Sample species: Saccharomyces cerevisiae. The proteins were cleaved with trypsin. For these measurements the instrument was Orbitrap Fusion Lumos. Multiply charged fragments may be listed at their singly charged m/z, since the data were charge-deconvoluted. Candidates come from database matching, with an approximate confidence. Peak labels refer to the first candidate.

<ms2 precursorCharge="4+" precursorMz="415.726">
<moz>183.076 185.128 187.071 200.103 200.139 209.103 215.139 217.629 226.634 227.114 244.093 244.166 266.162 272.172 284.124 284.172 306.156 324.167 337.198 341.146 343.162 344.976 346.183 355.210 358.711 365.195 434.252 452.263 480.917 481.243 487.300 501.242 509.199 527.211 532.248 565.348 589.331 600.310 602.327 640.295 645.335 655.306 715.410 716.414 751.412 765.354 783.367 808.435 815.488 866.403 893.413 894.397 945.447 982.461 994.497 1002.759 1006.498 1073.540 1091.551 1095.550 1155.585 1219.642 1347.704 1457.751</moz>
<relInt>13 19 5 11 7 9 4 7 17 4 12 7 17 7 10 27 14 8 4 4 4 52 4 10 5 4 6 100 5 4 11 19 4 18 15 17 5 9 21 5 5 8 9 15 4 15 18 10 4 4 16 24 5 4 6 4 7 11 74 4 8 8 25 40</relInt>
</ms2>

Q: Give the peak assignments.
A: {"284.17": "y2 +HK", "355.21": "y3 +A", "452.26": "y4 +P", "226.63": "y4++", "565.35": "y5 +L", "751.41": "y7 +GE", "808.44": "y8 +G", "994.50": "y10 +GE", "1091.55": "y11 +P", "1219.64": "y12 +K", "1347.70": "y14 +GA", "185.13": "b2 +IA", "1095.55": "b12", "266.16": "y2-H2O", "337.20": "y3-H2O", "434.25": "y4-H2O", "1073.54": "y11-H2O", "1457.75": "y15-H2O", "187.07": "GE internal", "200.10": "AQ internal", "200.14": "AK internal", "209.10": "AH internal", "244.09": "GEG internal", "284.12": "PGE internal", "306.16": "PAH internal", "341.15": "PGEG internal", "527.21": "PGEGGE internal"}

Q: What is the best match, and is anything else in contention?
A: {"IAQGAKPGEGGELPAHK": "99%"}

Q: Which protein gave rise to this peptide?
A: Glutamate synthase [NADH] (GLT1, Q12680), residues 1015 to 1031.

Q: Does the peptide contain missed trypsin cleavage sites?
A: Count: 0.

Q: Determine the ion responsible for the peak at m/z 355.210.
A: The annotation at m/z 355.210 is y3, which stands for the last 3 residues (AHK), charge 1+.

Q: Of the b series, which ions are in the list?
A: b2 and b12.